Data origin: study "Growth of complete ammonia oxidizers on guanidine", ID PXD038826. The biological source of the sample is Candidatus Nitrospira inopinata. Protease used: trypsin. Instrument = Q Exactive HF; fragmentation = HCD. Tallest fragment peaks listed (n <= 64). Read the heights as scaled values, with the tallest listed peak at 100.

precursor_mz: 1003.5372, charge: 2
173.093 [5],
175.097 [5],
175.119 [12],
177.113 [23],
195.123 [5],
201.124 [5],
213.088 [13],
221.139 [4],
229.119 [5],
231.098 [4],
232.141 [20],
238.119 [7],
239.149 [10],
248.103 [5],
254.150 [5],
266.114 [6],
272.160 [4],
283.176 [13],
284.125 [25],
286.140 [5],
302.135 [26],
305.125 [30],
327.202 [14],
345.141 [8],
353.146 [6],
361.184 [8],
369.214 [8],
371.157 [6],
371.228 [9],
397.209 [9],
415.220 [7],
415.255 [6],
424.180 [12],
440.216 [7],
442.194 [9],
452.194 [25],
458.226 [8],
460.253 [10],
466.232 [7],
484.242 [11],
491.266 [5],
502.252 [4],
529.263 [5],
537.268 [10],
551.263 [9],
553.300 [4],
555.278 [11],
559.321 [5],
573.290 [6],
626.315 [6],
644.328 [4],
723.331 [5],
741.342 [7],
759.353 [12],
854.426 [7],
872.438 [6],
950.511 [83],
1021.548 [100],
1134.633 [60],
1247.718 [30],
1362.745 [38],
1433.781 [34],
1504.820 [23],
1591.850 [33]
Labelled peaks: 175.12 y1 +R, 232.14 y2 +G, 361.18 y3 +E, 460.25 y4 +V, 559.32 y5 +V, 950.51 y8 +PFF, 1021.55 y9 +A, 1134.63 y10 +I, 1247.72 y11 +L, 1362.75 y12 +D, 1433.78 y13 +A, 1504.82 y14 +A, 1591.85 y15 +S, 231.10 b2 +ET, 302.14 b3 +A, 415.22 b4 +L, 502.25 b5 +S, 573.29 b6 +A, 644.33 b7 +A, 759.35 b8 +D, 872.44 b9 +L, 213.09 b2-18, 284.13 b3-18, 397.21 b4-18, 484.24 b5-18, 555.28 b6-18, 626.32 b7-18, 741.34 b8-18, 854.43 b9-18, 173.09 TA internal, 201.12 LS internal, 229.12 DL internal, 254.15 ALS-18 internal, 272.16 ALS internal, 286.14 VEG internal, 345.14 SAAD internal, 491.27 PFFV internal
Sequence: ETALSAADLIAPFFVVEGR
Probability correct: 99%
PTMs: none; Elemental formula: C92H144N22O28; Calculated monoisotopic mass: 2005.0520 Da; Bonds covered: 15 of 18; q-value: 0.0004; Source protein: Delta-aminolevulinic acid dehydratase (hemB, A0A0S4KVS6); Residues: 23-41; Taxon: Candidatus Nitrospira; Residues whose order the peaks leave open: E1-T2, P12-F14